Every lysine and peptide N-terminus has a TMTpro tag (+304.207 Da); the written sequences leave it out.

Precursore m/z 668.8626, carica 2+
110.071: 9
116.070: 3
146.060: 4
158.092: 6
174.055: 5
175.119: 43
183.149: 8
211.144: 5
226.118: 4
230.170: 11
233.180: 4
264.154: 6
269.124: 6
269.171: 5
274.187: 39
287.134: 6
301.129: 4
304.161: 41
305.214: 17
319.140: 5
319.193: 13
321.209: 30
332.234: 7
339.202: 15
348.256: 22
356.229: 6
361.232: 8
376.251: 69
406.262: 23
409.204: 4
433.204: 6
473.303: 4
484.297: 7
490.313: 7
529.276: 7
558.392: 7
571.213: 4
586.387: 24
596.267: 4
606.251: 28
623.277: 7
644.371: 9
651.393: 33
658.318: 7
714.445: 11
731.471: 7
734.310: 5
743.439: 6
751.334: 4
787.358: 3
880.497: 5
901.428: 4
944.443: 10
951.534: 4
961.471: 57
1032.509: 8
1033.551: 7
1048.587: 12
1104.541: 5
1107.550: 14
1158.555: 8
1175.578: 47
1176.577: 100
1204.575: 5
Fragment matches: {"175.119": "y1+", "304.161": "y2+", "433.204": "y3+", "623.277": "y4+", "751.334": "y5+", "961.471": "y7+", "376.251": "b1+", "473.303": "b2+", "586.387": "b3+", "714.445": "b4+", "158.092": "y1-NH3+", "287.134": "y2-NH3+", "606.251": "y4-NH3+", "734.310": "y5-NH3+", "944.443": "y7-NH3+", "348.256": "a1+", "558.392": "a3+", "339.202": "int PIQ", "529.276": "int PIQW[Trp->Kynurenin]", "658.318": "int PIQW[Trp->Kynurenin]E", "787.358": "int PIQW[Trp->Kynurenin]EE", "305.214": "tag ion"}
Putative IDs:
* APIQW[Trp->Kynurenin]EER, probability 0.90
Mods: oxidation to kynurenine on W5 | Chemical formula: C53[13C]7H94N14[15N]2O18 | Calculated mass: 1335.7108 Da | Matched intensity: 44% | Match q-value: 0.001 | Taxon: Mus musculus

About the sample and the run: Origin (species): Mus musculus. Sample conditions: strain: C57BL/6J; genotype: wild type; mixed in run: ages 6, 15, 24 and 30 months. Proteins were cut into peptides with trypsin. MS used: Orbitrap Fusion Lumos.